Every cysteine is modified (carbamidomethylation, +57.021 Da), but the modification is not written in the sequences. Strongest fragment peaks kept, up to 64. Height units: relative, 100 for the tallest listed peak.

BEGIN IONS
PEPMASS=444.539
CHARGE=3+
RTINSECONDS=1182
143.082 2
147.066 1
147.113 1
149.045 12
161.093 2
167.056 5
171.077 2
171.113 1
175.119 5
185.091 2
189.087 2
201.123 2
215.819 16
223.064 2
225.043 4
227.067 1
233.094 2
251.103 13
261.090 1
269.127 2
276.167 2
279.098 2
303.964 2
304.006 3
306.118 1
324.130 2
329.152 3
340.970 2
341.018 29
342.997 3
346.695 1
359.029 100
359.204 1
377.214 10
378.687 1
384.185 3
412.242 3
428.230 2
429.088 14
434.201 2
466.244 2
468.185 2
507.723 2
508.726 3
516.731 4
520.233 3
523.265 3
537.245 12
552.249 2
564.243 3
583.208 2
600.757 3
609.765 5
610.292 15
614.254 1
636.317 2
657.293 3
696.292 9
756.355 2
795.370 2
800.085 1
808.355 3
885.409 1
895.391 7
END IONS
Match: IDAHSGDVCTTR
Confidence: 99%
Share of listed intensity explained: 21% | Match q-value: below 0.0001 | Protein: Protocadherin-16 (DCHS1, A0AAA9S2A5) | Residues: 708-719 | Species: Bos taurus | Stretches of unproven order: G6-D7
Assigned peaks: 175.119 y1 | 201.123 a2 | 269.127 y4^2 | 276.167 y2 | 324.130 internal-DAH | 359.204 y3-18 | 377.214 y3 | 507.723 y9-18^2 | 516.731 y9^2 | 537.245 y4 | 552.249 y10^2 | 600.757 y11-18^2 | 609.765 y11^2 | 636.317 y5 | 696.292 b7 | 795.370 b8 | 808.355 y7 | 895.391 y8

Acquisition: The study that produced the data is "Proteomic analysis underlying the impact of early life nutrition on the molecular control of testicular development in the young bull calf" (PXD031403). Source organism: Bos taurus. Conditions of this sample: material: testes parenchyma. The digest was prepared with trypsin. Acquisition: HCD on Q Exactive.